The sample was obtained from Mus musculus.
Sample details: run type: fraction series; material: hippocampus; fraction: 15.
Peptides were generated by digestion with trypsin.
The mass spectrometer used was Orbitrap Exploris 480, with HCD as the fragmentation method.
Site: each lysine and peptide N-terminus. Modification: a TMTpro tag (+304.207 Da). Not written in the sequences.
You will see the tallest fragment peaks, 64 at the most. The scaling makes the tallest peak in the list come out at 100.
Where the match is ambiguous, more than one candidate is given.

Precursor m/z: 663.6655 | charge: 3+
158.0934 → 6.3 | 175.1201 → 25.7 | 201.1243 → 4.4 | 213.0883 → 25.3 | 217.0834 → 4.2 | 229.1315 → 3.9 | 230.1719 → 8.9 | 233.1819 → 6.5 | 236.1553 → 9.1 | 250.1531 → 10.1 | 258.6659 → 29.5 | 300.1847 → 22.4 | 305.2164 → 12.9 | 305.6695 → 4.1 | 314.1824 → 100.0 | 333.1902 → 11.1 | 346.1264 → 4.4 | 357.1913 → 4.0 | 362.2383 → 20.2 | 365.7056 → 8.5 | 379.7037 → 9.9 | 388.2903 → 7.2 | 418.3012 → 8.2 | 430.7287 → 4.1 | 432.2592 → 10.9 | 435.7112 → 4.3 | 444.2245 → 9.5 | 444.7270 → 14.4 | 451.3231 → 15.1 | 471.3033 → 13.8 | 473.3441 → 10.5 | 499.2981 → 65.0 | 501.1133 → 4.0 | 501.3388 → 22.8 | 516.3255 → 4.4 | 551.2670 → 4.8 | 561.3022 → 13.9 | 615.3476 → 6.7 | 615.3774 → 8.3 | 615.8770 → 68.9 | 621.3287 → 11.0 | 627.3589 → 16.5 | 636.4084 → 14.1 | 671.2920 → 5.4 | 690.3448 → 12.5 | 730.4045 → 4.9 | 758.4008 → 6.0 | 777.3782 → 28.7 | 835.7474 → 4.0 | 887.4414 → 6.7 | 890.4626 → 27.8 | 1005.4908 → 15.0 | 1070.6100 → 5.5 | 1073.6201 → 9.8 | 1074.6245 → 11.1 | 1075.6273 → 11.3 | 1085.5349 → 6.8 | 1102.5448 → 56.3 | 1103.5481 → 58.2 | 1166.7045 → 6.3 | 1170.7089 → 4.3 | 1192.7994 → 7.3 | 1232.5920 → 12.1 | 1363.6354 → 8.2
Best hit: GHQMEPDLSEEVSAR
Reliability: 0.99
Elemental formula: C76[13C]7H134N22[15N]2O30S | Theoretical neutral mass: 1987.9594 Da | Matched intensity: 61% | Backbone bonds with an ion: 13 of 14 | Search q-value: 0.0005 | Protein: Sentrin-specific protease 2 (Senp2, Q91ZX6) | Position in protein: 313-327 | Taxon: Mus musculus
Fragment assignments: b3++ (314.1824); b2+ (499.2981); y10+ iso1 (1103.5481); y10+ (1102.5448); y7+ (777.3782); y8+ (890.4626); y1+ (175.1201); int PD (213.0883); b1+ (362.2383); b3+ (627.3589); y9+ (1005.4908); y5+ (561.3022); a2+ (471.3033); whole tag (305.2164); y6+ (690.3448); y3+ (333.1902); y4+ (432.2592); b2++ (250.1531); b4++ (379.7037); b5++ (444.2245); b5+ (887.4414); y1-NH3+ (158.0934); b4+ (758.4008); int PDLSEE (671.2920); a4+ (730.4045); int LS (201.1243); int SEE (346.1264); b5-NH3++ (435.7112); int SE (217.0834); b3-NH3++ (305.6695); y2-NH3+ (229.1315)